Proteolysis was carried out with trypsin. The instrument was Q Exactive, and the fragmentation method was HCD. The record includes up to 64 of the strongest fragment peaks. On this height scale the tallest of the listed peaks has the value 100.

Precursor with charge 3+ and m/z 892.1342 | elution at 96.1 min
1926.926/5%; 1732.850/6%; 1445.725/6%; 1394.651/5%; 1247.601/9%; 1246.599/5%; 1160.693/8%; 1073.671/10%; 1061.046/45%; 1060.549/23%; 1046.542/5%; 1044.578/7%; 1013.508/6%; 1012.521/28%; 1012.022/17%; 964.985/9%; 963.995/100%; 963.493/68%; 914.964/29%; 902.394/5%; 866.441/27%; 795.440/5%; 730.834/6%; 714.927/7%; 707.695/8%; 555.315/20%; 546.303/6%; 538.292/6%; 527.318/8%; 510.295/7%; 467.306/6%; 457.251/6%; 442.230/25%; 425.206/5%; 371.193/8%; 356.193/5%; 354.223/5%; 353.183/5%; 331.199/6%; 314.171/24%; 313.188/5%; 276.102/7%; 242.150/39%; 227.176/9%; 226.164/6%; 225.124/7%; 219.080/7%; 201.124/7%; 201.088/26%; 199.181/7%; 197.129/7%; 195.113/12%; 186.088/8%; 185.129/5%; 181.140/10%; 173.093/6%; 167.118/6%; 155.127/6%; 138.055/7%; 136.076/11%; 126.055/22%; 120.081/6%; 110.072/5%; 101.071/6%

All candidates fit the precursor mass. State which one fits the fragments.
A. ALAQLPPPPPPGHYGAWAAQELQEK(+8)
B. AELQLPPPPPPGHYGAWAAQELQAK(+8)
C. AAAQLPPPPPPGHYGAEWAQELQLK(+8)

B; AELQLPPPPPPGHYGAWAAQELQAK(+8). Totals of matched b and y ions: 2 for A, 14 for B and 3 for C.

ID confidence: 99%
Peak labels:
101.071 → Q immonium
110.072 → H immonium
136.076 → Y immonium
155.127 → y1+
173.093 → a2+
201.088 → b2+
226.164 → y2+
313.188 → LQA internal
314.171 → b3+
353.183 → ELQ-H2O internal
354.223 → y3+
371.193 → ELQ internal
425.206 → b4-NH3+
442.230 → b4+
467.306 → y4+
527.318 → a5+
538.292 → b5-NH3+
555.315 → b5+
795.440 → y7+
866.441 → y16++
914.964 → y17++
963.493 → y18++
963.995 → y18++ M+1
1012.022 → y19++
1012.521 → y19++ M+1
1060.549 → y20++
1061.046 → y20++ M+1